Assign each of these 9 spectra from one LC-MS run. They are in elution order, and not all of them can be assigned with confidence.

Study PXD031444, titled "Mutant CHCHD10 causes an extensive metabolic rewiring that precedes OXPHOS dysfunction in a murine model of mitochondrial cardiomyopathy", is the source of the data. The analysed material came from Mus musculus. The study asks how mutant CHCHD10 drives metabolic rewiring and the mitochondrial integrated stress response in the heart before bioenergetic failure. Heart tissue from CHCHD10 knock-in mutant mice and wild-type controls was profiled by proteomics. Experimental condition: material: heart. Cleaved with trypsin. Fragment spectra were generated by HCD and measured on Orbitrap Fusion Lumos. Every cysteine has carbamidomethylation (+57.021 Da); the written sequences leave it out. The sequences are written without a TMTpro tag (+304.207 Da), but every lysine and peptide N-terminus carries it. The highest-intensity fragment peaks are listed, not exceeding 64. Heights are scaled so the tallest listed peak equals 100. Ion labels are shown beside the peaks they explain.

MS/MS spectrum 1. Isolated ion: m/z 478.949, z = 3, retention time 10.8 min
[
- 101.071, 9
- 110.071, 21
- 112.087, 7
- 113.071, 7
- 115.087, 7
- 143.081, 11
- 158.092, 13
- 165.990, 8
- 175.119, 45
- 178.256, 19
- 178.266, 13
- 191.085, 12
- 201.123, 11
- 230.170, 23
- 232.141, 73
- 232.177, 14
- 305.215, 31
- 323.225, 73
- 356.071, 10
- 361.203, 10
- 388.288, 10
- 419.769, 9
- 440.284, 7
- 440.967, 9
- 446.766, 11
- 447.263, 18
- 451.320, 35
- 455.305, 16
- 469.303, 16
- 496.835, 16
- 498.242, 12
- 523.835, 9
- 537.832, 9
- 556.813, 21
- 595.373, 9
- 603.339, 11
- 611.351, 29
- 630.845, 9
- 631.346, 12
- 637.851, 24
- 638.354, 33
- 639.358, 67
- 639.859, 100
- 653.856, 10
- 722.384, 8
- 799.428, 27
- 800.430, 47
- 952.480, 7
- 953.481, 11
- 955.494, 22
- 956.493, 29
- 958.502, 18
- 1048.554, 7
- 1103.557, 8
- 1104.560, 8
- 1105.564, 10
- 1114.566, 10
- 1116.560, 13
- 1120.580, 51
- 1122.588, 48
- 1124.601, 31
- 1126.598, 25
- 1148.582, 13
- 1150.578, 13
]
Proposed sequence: none found

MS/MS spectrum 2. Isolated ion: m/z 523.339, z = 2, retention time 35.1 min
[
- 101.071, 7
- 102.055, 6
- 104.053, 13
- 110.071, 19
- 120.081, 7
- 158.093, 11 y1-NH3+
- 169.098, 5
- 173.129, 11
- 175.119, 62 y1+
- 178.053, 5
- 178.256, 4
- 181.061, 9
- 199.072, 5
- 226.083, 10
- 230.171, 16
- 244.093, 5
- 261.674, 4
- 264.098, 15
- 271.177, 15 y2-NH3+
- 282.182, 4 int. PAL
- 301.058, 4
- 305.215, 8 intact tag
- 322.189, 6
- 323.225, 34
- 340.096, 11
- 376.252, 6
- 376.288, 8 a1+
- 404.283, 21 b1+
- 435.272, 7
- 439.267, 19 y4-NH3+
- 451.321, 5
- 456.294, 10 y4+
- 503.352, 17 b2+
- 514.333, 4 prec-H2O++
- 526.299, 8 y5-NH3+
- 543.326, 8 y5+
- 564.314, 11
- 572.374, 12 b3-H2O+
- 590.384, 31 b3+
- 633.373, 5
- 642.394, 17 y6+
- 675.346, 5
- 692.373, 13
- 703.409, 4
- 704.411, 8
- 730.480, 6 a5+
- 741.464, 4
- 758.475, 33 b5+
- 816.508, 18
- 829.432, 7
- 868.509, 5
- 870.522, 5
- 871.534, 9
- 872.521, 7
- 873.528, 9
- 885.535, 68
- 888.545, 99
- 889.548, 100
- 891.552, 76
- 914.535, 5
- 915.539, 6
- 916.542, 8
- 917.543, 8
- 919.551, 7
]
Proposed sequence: VVSPALR 75%

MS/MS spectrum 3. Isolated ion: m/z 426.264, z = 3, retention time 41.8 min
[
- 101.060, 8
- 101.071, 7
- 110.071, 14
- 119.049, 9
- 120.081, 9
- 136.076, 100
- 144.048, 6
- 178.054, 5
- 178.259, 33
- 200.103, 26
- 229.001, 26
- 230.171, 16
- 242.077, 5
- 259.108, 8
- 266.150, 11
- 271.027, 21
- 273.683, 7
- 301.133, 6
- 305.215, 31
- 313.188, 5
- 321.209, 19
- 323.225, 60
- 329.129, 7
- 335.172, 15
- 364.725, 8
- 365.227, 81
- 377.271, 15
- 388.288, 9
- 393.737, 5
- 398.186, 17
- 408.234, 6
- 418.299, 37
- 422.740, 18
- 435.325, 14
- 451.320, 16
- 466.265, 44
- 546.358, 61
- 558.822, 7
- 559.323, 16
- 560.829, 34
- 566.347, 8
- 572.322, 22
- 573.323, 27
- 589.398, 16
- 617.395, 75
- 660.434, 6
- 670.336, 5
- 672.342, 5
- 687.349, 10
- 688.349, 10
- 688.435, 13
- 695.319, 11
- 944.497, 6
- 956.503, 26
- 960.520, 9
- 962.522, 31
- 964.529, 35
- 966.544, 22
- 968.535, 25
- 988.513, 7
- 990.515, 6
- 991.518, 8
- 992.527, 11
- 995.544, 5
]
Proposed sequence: not identified

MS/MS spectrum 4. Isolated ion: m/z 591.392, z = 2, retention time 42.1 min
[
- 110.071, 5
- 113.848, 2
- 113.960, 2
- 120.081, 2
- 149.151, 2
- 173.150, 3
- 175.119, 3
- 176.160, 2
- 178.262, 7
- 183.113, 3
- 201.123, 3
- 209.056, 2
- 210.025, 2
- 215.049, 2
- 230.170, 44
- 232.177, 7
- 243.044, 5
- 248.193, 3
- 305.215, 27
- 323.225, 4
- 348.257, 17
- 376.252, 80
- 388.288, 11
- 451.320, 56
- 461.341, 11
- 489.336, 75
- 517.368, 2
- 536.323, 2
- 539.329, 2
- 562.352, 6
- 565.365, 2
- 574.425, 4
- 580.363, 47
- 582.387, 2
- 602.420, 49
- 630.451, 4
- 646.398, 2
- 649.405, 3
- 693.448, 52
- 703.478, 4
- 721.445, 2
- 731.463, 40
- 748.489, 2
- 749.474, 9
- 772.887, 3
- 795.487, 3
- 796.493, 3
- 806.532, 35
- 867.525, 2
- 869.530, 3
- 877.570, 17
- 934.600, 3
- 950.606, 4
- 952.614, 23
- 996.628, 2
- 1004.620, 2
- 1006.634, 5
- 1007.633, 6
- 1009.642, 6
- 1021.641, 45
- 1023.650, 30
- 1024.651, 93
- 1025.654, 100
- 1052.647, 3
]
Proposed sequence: unidentified

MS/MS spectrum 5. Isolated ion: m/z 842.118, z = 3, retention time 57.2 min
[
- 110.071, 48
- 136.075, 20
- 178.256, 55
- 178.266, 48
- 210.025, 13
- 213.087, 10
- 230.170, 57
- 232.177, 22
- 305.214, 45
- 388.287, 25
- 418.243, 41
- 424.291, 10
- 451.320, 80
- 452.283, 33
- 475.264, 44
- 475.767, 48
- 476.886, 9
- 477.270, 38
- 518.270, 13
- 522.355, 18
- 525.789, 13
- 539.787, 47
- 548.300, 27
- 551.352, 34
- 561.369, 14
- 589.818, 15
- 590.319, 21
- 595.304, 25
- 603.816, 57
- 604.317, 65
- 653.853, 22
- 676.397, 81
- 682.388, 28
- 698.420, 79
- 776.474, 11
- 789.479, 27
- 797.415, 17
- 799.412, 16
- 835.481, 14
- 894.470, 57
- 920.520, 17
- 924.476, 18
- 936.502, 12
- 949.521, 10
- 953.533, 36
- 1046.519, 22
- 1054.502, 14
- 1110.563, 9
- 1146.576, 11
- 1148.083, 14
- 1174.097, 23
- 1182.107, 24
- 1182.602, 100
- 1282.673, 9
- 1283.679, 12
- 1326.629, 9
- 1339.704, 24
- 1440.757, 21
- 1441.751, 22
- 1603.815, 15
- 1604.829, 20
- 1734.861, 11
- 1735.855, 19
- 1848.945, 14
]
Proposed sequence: no peptide assigned

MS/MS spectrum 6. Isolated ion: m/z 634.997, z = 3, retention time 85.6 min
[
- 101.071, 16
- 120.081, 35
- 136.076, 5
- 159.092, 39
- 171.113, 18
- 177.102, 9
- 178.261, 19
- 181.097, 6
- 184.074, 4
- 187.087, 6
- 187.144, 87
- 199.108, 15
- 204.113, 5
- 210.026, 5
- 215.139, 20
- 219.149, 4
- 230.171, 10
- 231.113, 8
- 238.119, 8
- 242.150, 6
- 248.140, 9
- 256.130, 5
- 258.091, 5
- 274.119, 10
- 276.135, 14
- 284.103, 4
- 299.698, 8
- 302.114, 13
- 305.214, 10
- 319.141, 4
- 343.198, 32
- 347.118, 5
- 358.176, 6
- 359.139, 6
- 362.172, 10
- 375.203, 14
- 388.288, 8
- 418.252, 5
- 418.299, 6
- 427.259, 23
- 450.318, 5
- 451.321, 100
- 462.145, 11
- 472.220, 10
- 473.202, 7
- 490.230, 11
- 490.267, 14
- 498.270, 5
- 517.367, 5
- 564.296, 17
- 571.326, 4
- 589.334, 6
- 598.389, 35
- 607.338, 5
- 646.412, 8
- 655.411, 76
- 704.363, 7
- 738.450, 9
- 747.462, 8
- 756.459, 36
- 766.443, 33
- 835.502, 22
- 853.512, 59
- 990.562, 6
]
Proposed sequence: no peptide assigned

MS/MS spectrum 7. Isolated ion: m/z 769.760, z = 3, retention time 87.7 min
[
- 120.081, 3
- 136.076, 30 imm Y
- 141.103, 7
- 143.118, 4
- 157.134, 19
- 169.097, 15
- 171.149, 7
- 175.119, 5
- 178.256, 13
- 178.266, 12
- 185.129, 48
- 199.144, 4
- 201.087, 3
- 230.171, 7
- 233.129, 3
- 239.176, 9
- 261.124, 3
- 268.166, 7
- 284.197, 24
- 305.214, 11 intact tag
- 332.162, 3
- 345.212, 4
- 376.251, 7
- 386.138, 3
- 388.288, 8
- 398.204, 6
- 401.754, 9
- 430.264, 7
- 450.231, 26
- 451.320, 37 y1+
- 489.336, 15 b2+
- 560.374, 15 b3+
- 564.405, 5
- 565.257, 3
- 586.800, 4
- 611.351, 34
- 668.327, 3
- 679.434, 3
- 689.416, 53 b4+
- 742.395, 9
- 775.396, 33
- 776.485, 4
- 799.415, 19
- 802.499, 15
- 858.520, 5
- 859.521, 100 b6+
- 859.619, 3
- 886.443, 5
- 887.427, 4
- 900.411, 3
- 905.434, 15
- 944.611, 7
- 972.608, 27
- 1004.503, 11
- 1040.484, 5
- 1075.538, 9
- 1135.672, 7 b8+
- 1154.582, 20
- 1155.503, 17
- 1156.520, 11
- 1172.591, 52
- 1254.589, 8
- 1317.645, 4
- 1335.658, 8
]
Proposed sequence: LAAEGIYINMNAYQK 60%; or LAAEIGYINMNAYQK 15%

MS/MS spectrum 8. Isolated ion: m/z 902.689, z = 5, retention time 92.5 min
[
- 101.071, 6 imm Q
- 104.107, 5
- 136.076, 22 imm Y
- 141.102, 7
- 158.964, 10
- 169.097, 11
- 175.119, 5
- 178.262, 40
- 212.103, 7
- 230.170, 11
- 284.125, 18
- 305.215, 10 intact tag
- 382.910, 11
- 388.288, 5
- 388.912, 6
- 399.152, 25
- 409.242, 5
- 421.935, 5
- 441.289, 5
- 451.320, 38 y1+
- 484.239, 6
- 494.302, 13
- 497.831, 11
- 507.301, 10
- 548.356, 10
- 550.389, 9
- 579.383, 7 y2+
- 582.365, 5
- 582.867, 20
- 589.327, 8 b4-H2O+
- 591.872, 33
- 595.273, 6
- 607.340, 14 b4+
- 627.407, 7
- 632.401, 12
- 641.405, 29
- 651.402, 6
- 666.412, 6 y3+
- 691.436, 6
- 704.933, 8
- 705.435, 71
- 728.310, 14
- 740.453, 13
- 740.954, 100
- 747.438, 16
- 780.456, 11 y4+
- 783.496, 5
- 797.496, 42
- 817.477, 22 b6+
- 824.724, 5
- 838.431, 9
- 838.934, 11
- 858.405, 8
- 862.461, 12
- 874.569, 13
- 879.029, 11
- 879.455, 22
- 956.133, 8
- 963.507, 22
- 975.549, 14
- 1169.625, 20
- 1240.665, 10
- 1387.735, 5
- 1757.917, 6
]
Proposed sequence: GASSPLITVFTDDKGAYSVGPLHSDLEYTVNSQK 60%

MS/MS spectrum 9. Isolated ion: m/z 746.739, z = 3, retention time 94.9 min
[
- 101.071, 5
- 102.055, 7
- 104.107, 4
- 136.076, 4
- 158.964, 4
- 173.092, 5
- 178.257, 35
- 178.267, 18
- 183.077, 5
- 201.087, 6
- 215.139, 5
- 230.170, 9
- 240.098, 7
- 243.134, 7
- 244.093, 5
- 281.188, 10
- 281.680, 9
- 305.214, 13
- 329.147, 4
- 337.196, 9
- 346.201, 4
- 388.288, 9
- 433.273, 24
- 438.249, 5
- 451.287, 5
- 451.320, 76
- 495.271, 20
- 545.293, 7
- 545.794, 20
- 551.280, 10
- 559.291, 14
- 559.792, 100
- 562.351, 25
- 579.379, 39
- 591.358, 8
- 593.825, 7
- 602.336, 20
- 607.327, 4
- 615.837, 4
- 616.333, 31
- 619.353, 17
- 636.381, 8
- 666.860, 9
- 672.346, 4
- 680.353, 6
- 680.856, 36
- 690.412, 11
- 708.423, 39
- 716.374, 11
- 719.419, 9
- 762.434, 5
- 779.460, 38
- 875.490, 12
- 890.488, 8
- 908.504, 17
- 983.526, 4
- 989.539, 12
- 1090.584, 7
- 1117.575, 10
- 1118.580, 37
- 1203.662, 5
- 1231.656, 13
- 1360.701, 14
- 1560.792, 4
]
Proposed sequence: unassigned